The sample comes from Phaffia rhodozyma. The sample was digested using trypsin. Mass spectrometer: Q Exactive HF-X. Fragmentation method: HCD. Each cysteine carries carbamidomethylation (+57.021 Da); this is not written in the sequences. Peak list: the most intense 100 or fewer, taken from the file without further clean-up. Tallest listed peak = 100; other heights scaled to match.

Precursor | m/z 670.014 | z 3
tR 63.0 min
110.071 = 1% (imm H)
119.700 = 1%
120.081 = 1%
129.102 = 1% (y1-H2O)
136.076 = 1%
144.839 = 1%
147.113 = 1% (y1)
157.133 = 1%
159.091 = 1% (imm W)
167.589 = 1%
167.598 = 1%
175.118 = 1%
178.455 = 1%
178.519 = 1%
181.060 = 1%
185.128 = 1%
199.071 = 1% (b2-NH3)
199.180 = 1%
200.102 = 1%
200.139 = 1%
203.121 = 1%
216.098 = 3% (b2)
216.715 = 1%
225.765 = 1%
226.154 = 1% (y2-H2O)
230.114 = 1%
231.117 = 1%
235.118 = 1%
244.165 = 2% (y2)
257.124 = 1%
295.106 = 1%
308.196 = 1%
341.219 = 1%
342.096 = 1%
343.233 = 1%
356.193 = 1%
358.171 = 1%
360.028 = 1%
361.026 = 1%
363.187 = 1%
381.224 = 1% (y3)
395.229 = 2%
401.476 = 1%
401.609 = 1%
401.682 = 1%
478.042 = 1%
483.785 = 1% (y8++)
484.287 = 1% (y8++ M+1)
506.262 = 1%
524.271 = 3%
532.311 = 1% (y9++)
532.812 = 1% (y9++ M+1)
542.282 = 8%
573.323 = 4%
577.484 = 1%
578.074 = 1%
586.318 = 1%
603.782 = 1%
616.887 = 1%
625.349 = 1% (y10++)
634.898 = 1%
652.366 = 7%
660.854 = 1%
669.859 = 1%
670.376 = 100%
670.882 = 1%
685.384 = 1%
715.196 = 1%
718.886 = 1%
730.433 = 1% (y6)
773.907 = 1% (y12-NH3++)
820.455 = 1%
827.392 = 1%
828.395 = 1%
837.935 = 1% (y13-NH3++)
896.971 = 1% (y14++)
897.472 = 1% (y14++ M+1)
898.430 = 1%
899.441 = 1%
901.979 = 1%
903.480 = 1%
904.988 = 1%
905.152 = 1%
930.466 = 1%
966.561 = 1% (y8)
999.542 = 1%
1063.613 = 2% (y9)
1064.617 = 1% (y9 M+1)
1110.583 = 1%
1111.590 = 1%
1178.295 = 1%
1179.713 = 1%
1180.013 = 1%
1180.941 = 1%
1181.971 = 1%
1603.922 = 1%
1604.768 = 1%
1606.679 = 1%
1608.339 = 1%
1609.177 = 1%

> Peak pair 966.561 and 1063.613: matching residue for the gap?
Gap of 97.052 observed, consistent with residue mass 97.053 for proline (P).

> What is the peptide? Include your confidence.
SQTQQWWPHVLVHHPK
Assignment confidence: confident
Competing matches: nothing close

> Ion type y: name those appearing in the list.
y1, y2, y3, y6, y8, y9, y10 and y14.

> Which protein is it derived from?
Nuclear movement protein nudC (A0A0F7SVX8), residues 108 to 123.

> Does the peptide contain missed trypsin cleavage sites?
No missed sites.

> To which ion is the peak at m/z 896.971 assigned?
Ion y14++ is the peak at m/z 896.971: the last 14 residues (TQQWWPHVLVHHPK), charge 2+.